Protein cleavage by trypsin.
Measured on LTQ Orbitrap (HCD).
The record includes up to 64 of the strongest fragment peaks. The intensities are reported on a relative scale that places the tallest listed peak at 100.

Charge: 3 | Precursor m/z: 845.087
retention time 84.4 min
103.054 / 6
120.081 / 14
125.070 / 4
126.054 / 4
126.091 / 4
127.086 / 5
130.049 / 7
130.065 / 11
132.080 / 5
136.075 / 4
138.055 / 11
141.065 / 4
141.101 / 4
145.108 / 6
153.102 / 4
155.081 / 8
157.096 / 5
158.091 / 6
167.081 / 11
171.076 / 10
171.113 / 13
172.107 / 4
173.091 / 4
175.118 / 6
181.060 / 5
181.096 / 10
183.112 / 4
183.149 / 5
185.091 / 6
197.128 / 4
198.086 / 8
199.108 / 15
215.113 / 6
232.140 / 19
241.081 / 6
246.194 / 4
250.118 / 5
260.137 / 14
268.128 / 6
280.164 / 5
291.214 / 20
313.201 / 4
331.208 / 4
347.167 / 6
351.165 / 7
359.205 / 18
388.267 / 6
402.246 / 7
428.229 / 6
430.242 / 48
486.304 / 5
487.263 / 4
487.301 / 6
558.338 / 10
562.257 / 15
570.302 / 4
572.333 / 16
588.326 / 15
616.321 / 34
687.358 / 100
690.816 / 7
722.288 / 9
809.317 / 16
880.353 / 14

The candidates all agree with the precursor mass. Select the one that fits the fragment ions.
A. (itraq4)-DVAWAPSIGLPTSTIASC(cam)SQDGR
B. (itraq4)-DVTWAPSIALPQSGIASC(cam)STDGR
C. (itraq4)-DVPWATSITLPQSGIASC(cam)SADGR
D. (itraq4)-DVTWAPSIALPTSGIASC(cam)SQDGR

A. Matches among the b and y ions: 12 for A, 6 for B, 5 for C and 9 for D.

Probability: 99%
Assigned peaks: 145.108 -> cleaved tag; 157.096 -> internal-PS-CO; 158.091 -> y1-NH3; 167.081 -> internal-PS-H2O; 171.113 -> internal-VA; 175.118 -> y1; 181.096 -> internal-PT-H2O; 185.091 -> internal-PS; 199.108 -> internal-PT; 215.113 -> y2-NH3; 232.140 -> y2; 260.137 -> b1; 331.208 -> a2; 347.167 -> y3; 359.205 -> b2; 402.246 -> a3; 428.229 -> internal-VAWA; 430.242 -> b3; 562.257 -> y5; 588.326 -> a4; 616.321 -> b4; 687.358 -> b5; 722.288 -> y6; 809.317 -> y7; 880.353 -> y8